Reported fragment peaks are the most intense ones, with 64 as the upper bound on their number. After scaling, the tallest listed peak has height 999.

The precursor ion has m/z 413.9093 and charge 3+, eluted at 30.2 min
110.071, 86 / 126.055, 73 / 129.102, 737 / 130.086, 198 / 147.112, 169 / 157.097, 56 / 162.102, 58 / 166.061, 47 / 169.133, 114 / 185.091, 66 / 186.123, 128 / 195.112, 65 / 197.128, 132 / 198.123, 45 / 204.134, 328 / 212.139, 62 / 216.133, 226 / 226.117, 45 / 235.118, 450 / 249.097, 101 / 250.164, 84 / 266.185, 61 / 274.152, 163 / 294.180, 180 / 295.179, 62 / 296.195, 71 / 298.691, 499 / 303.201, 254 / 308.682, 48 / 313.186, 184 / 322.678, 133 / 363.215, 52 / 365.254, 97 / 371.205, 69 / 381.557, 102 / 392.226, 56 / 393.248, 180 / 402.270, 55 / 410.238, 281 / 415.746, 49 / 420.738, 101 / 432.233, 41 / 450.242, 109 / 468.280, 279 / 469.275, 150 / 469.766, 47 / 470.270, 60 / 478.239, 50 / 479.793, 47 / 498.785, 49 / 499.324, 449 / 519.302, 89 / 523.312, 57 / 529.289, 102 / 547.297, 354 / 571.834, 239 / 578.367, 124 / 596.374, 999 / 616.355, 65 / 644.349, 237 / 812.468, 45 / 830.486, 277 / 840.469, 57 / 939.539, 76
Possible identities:
1. PPSKPHPPVVGK	confident
Elemental formula: C58H94N16O14 | Calculated mass: 1238.7135 Da | Precursor neutral mass: 1238.706 Da
Labelled peaks: y1 (147.112) | y2 (204.134) | y3 (303.201) | y4 (402.270) | y5 (499.324) | y5(2+) (250.164) | y6 (596.374) | y6(2+) (298.691) | y8 (830.486) | y8(2+) (415.746) | y9(2+) (479.793) | y10(2+) (523.312) | y11(2+) (571.834) | y11(3+) (381.557) | b2 (195.112) | b4 (410.238) | b6 (644.349) | b6(2+) (322.678) | b7(2+) (371.205) | y1-18 (129.102) | y1-17 (130.086) | y2-18 (186.123) | b4-18 (392.226) | a6 (616.355) | int(VG) (157.097) | int(PV-28) (169.133) | int(PS) (185.091) | int(PV) (197.128) | int(SK-18) (198.123) | int(SK) (216.133) | int(PH) (235.118) | int(PPV) (294.180) | int(PVV) (296.195) | int(PSK) (313.186) | int(KPH) (363.215) | int(PPVV) (393.248) | int(SKPH) (450.242) | int(PSKPH) (547.297) | imm. H (110.071)

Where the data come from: In terms of species, the sample is from Homo sapiens. Ions fragmented via HCD.